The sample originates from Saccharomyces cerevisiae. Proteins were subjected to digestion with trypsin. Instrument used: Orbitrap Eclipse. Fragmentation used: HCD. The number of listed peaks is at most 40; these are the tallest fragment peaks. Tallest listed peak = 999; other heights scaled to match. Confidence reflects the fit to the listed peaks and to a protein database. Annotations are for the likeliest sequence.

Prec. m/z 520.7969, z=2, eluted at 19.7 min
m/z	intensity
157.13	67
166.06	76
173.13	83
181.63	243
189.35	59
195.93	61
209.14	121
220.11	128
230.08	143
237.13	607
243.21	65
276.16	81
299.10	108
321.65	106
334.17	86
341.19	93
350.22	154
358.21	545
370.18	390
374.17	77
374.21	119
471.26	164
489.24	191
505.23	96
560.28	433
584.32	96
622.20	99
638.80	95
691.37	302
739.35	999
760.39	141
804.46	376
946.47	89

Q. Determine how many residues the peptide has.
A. The peptide has 9 residues.

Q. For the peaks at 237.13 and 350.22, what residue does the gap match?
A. Gap 113.09: leucine or isoleucine (L/I), residue mass 113.08.

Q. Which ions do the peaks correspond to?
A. 358.21 (y(3) +PNK), 691.37 (y(6) +GYI), 804.46 (y(7) +I), 471.26 (y(8)(2+) +H), 237.13 (b(2) +VH), 350.22 (b(3) +I), 209.14 (a(2)), 334.17 (int IGY)

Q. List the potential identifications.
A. VHIGYIPNK - almost certain, 99%